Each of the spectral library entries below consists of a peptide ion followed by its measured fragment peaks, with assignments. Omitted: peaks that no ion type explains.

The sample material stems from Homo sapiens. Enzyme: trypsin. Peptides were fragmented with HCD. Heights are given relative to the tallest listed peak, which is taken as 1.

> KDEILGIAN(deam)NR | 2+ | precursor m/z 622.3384
    1115.570/0.07 [y10]
    1000.542/0.05 [y9]
    871.500/0.06 [y8]
    758.416/0.20 [y7]
    645.332/0.22 [y6]
    588.310/0.02 [y5]
    486.256/0.06 [b4]
    475.226/0.07 [y4]
    468.245/0.03 [b4-18]
    458.261/0.11 [a4]
    458.199/0.02 [y4-17]
    404.189/0.09 [y3]
    387.163/0.02 [y3-17]
    386.178/0.03 [y3-18]
    373.172/0.08 [b3]
    358.161/0.03 [int(DEI)]
    356.146/0.04 [b3-17]
    355.161/0.06 [b3-18]
    289.162/1.00 [y2]
    272.135/0.11 [y2-17]
    245.077/0.05 [int(DE)]
    244.129/0.11 [b2]
    227.102/0.04 [b2-17]
    226.118/0.07 [b2-18]
    175.119/0.11 [y1]
    101.107/0.03 [a1]
Confidence in the match: near certain, 99%

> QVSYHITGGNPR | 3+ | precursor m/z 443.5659
    714.399/0.49 [y7]
    601.309/1.00 [y6]
    597.282/0.19 [b5-18]
    551.281/0.25 [y10(2+)]
    500.261/0.45 [y5]
    437.560/0.16 [parent-18(3+)]
    426.231/0.28 [y8(2+)]
    388.165/0.21 [int(SYH)]
    299.145/0.22 [b5-18(2+)]
    272.173/0.31 [y2]
    251.153/0.08 [int(HI)]
    212.105/0.10 [int(NP)]
    200.141/0.25 [a2]
    175.121/0.09 [y1]
    136.077/0.07 [imm Y]
    110.072/0.36 [imm H]
Confidence in the match: near certain, 99%

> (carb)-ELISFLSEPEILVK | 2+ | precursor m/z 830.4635
    1261.707/0.36 [y11]
    1174.675/0.15 [y10]
    1027.606/0.26 [y9]
    914.521/0.40 [y8]
    827.488/0.11 [y7]
    698.446/0.38 [y6]
    615.315/0.24 [b5-18]
    552.340/0.05 [int(PEILV)]
    486.257/0.13 [b4]
    472.350/0.07 [y4]
    468.246/0.51 [b4-18]
    453.271/0.09 [int(PEIL)]
    399.225/0.36 [b3]
    371.230/0.07 [a3]
    359.266/0.14 [y3]
    348.192/0.04 [int(ISF)]
    340.187/0.12 [int(PEI)]
    330.183/0.04 [int(ISF-18)]
    314.208/0.05 [int(LIS)]
    296.197/0.10 [int(LIS-18)]
    286.140/1.00 [b2]
    258.145/0.10 [a2]
    246.182/0.07 [y2]
    243.134/0.05 [int(EI)]
    227.176/0.04 [int(LI)]
    227.103/0.07 [int(EP)]
    201.124/0.07 [int(IS)]
    199.181/0.06 [int(LI-28)]
    173.056/0.58 [b1]
    147.113/0.16 [y1]
    145.061/0.06 [a1]
    130.087/0.08 [y1-17]
    129.103/0.06 [y1-18]
    120.081/0.09 [imm F]
    102.056/0.05 [imm E]
Confidence in the match: near certain, 99%